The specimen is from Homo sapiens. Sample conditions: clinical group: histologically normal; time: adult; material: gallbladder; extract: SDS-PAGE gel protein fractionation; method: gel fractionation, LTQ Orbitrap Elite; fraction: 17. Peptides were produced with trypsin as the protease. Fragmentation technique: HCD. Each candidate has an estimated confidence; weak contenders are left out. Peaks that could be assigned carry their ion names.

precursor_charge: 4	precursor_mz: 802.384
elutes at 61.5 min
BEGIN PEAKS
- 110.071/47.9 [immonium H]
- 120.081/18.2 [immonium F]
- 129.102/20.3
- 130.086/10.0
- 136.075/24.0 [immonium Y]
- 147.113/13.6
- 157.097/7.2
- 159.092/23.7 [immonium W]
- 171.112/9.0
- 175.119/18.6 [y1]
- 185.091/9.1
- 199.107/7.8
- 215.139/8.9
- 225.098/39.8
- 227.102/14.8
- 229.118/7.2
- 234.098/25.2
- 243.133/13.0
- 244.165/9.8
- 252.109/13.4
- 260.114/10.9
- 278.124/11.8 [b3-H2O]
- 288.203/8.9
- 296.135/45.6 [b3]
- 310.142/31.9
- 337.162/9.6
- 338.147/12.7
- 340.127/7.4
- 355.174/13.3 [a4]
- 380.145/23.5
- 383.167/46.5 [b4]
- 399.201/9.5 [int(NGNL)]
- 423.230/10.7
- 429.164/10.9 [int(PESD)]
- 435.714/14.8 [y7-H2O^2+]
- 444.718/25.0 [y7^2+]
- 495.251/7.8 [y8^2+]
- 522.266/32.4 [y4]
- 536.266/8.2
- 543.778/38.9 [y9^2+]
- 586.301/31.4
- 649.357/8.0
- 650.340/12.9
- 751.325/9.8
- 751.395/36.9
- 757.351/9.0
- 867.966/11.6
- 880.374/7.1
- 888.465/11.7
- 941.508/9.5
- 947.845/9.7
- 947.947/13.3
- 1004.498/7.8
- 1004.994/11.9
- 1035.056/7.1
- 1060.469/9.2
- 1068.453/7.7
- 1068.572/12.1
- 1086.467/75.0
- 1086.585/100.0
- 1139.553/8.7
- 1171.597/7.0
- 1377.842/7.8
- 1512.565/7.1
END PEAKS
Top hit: GTHSPESDSIQWFHNGNLIPTHTQPSYR
Confidence in the match: good, 90%
PTMs: none; Formula: C141H204N42O45; Monoisotopic mass: 3205.4966 Da; Bonds covered: 7 of 27